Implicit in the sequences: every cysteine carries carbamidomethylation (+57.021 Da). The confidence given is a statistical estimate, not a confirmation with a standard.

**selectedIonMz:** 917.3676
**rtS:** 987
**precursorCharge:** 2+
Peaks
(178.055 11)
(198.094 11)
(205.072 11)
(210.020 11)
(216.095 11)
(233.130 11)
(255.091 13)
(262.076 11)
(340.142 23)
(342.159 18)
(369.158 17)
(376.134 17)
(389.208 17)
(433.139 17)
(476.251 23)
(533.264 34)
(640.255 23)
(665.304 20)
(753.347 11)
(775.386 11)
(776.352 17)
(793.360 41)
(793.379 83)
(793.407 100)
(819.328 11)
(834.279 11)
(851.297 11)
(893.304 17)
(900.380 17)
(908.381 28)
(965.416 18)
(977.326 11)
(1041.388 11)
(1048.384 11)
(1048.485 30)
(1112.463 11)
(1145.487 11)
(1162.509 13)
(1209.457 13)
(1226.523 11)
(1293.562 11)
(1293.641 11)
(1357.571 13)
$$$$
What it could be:
* MGGGGTM[Oxidation]NM[Oxidation]GDPYGSGGQK [55%]
* M[Oxidation]GGGGTMNM[Oxidation]GDPYGSGGQK [35%]
From protein: Splicing factor, proline- and glutamine-rich (Sfpq, Q8VIJ6)
Protein positions: 604-622
Taxon: Mus musculus
Measured neutral mass: 1832.721 Da
Annotated peaks (best match): [(389.208, "y4"), (476.251, "y5"), (533.264, "y6"), (793.379, "y8"), (965.416, "y10"), (1112.463, "y11"), (1226.523, "y12"), (775.386, "y8-H2O"), (776.352, "y8-NH3"), (1162.509, "y12-CH4SO"), (1209.457, "y12-NH3"), (851.297, "b9-H2O"), (216.095, "int(GGT)")]

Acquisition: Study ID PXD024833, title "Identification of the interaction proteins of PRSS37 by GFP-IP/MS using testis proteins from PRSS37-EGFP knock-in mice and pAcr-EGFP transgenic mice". Material from Mus musculus was analysed. Sample conditions: material: testis; genotype: PRSS37-EGFP knock-in heterozygous; extract: anti-GFP immunoprecipitation. The proteins were cleaved with trypsin. Acquisition instrument: TripleTOF 5600.